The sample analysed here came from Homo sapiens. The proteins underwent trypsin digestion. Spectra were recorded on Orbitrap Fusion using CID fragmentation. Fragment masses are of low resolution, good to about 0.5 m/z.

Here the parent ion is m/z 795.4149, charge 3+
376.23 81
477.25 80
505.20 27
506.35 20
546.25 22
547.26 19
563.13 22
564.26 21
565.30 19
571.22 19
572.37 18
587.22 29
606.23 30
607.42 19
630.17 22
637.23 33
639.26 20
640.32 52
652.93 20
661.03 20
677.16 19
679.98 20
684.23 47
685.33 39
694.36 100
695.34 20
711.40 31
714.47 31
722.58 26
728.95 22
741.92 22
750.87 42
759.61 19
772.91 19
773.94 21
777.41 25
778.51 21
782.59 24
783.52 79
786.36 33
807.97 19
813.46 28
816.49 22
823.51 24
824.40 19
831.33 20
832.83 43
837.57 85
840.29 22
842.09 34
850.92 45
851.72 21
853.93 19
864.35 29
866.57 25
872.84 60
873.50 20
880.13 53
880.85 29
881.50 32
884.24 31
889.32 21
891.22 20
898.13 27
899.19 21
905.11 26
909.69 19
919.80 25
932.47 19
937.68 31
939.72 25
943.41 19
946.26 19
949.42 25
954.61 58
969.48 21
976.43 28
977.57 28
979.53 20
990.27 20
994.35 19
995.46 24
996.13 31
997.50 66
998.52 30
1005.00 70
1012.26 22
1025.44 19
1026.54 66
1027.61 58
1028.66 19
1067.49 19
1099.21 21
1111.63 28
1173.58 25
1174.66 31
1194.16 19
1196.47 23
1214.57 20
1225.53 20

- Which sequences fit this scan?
  VTEQLIEAINNGDFEAYTK[TMT6plex]
Certainty: 90%

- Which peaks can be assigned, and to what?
  376.23: y1+
477.25: y2+
640.32: y3+
711.40: y4+
637.23: y9++
694.36: y10++
750.87: y11++
786.36: y12++
850.92: y13++
571.22: b5+
684.23: b6+
813.46: b7+
997.50: b9+
1111.63: b10+
1225.53: b11+
772.91: b14++
837.57: b15++
872.84: b16++
954.61: b17++
1005.00: b18++
979.53: b9-H2O+
996.13: b18-H2O++
998.52: b9+ iso1